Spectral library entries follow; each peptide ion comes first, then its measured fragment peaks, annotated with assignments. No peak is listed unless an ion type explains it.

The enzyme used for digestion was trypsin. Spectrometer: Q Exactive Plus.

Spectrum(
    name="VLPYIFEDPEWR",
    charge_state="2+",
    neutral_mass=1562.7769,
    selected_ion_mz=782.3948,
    peaks={
    120.080: (39, "imm(F)"),
    136.075: (38, "imm(Y)"),
    175.118: (13, "y1"),
    185.164: (16, "a2"),
    361.196: (15, "y2"),
    374.205: (41, "int. LPY"),
    587.292: (100, "y4"),
    676.313: (39, "y10++"),
    676.820: (44, "y10++ 13C"),
    702.313: (10, "y5"),
    765.347: (12, "int. PYIFED"),
    831.361: (27, "y6"),
    978.430: (96, "y7"),
    1091.516: (61, "y8"),
    1254.555: (13, "y9"),
    1351.631: (33, "y10")
}
)
Confidence: 0.99

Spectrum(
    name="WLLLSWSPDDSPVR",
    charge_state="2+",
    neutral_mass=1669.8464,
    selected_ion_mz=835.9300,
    peaks={
    159.091: (28, "imm(W)"),
    272.175: (87, "a2"),
    300.170: (100, "b2"),
    371.237: (7, "y3"),
    413.254: (45, "b3"),
    458.271: (38, "y4"),
    500.289: (8, "int. LLSW"),
    573.296: (25, "y5"),
    785.378: (44, "y7"),
    872.411: (67, "y8"),
    1058.490: (47, "y9"),
    1145.517: (85, "y10"),
    1258.608: (43, "y11"),
    1371.681: (39, "y12")
}
)
Confidence: 0.98

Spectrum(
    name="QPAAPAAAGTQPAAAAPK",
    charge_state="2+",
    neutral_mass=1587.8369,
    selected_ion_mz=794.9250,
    peaks={
    147.113: (3, "y1"),
    169.096: (10, "int. PA"),
    208.108: (4, "b2-H2O"),
    226.117: (3, "b2"),
    240.135: (18, "int. PAA"),
    280.128: (10, "b3-NH3"),
    297.154: (6, "b3"),
    311.170: (13, "int. AAPA"),
    337.186: (3, "int. PAAP"),
    350.181: (23, "b4-H2O"),
    351.165: (22, "b4-NH3"),
    368.191: (6, "b4"),
    448.216: (11, "b5-NH3"),
    457.276: (33, "y5"),
    519.253: (24, "b6-NH3"),
    590.294: (13, "b7-NH3"),
    602.337: (3, "y14-H2O++"),
    611.330: (19, "y14++"),
    625.368: (38, "y7"),
    646.845: (4, "y15++"),
    736.394: (4, "y8-NH3"),
    785.918: (100, "p-H2O++"),
    911.483: (23, "y10"),
    946.474: (11, "b11-H2O"),
    982.532: (23, "y11"),
    1053.561: (21, "y12"),
    1114.560: (15, "b13-H2O"),
    1124.612: (5, "y13"),
    1221.653: (68, "y14"),
    1292.696: (5, "y15"),
    1363.728: (4, "y16")
}
)
Confidence: 0.99

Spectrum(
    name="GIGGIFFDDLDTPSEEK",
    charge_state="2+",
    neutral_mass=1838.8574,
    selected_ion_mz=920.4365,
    peaks={
    285.156: (58, "b4"),
    589.280: (59, "y5"),
    690.331: (17, "y6"),
    805.356: (18, "y7"),
    922.418: (45, "b9"),
    1148.499: (73, "y10"),
    1295.574: (60, "y11"),
    1442.641: (100, "y12")
}
)
Confidence: 0.99

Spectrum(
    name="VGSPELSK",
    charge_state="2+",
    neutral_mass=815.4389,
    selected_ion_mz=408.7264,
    peaks={
    60.045: (5, "imm(S)"),
    70.066: (12, "imm(P)"),
    72.081: (100, "imm(V)"),
    84.045: (3, "imm(E-H2O)"),
    84.081: (5, "imm(K-NH3)"),
    86.097: (13, "imm(L/I)"),
    129.102: (13, "a2"),
    130.086: (3, "y1-NH3"),
    145.060: (2, "int. GS"),
    147.113: (6, "y1"),
    157.097: (23, "b2"),
    199.108: (4, "int. PE-CO"),
    227.102: (5, "int. PE"),
    234.144: (5, "y2"),
    244.129: (7, "b3"),
    287.165: (9, "y5++"),
    314.133: (2, "int. SPE"),
    321.676: (12, "y6-H2O++"),
    330.681: (4, "y6++"),
    340.186: (4, "int. PEL"),
    347.228: (7, "y3"),
    350.186: (4, "y7-H2O++"),
    427.220: (3, "int. SPEL"),
    476.270: (4, "y4"),
    573.324: (17, "y5"),
    660.354: (9, "y6"),
    699.366: (5, "y7-H2O"),
    717.377: (22, "y7")
}
)
Confidence: 0.99